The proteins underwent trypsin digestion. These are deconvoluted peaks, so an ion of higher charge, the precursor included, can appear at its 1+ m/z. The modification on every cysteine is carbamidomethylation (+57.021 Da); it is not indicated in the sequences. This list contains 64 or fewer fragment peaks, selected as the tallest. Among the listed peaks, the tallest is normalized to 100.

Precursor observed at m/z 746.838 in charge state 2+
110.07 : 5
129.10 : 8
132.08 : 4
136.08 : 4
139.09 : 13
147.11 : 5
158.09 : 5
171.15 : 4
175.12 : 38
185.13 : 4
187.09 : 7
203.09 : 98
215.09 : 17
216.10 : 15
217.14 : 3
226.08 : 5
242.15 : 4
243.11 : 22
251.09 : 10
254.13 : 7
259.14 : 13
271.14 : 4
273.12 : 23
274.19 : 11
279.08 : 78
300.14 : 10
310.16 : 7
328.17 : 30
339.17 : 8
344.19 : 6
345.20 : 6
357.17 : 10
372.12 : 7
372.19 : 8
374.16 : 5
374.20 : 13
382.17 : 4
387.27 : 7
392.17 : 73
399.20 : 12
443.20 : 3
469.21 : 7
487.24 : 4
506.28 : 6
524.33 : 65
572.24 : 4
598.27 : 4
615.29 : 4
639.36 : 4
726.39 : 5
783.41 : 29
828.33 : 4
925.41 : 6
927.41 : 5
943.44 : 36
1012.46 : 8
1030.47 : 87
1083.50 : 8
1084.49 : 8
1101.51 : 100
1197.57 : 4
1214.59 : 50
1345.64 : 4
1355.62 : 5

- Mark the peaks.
  y1 +R (175.12); y2 +V (274.19); y3 +L (387.27); y4 +H (524.33); y5 +D (639.36); y6 +S (726.39); y7 +G (783.41); y8 +C (943.44); y9 +S (1030.47); y10 +A (1101.51); y11 +L (1214.59); y12 +M (1345.64); b2 +M(ox)M (279.08); b3 +L (392.17); y1-NH3 (158.09); y9-H2O (1012.46); y10-H2O (1083.50); y10-NH3 (1084.49); y11-NH3 (1197.57); b2-CH4SO (215.09); b3-CH4SO (328.17); b3-H2O (374.16); b4-CH4SO (399.20); a2 (251.09); int(LA) (185.13); imm. H (110.07)

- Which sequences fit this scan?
  M(ox)MLASCGSDHLVR
Estimated confidence: probable
Competing matches: MM(ox)LASCGSDHLVR [outside chance]

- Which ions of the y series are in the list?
  y1, y2, y3, y4, y5, y6, y7, y8, y9, y10, y11 and y12.

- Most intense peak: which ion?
  The peak at m/z 1101.51 comes from y10, that is, the last 10 residues (ASCGSDHLVR), charge 1+.